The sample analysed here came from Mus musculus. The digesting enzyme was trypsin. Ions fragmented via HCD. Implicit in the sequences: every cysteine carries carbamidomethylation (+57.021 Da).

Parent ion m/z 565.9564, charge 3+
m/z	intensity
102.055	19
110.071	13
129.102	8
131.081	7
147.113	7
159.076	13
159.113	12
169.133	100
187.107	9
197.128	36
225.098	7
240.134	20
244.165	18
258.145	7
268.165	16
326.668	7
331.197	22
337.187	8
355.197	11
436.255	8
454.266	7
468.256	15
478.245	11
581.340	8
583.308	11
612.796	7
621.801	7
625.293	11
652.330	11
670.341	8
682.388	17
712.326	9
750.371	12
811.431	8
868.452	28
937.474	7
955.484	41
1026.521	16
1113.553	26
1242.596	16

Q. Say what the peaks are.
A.
102.06	immonium E
110.07	immonium H
129.10	y1-H2O
131.08	int AS-CO
147.11	y1
159.08	int AS
159.11	int SV-CO
169.13	a2
187.11	int SV
197.13	b2
225.10	int HS
240.13	int VAS-H2O
244.17	y2
258.15	int VAS
268.17	b3
331.20	y3
337.19	b4-H2O
355.20	b4
436.26	b5-H2O
454.27	b5
468.26	y4
478.25	y9²⁺
581.34	y5
583.31	b6
612.80	y12-H2O²⁺
621.80	y12²⁺
652.33	b7-H2O
670.34	b7
682.39	y6
750.37	y15²⁺
811.43	y7
868.45	y8
937.47	y9-H2O
955.48	y9
1026.52	y10
1113.55	y11
1242.60	y12

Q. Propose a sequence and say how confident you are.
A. PVASVESASGETLHSPK (confident)

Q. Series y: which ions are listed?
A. y1, y2, y3, y4, y5, y6, y7, y8, y9, y10, y11, y12 and y15.

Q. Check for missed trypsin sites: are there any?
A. None.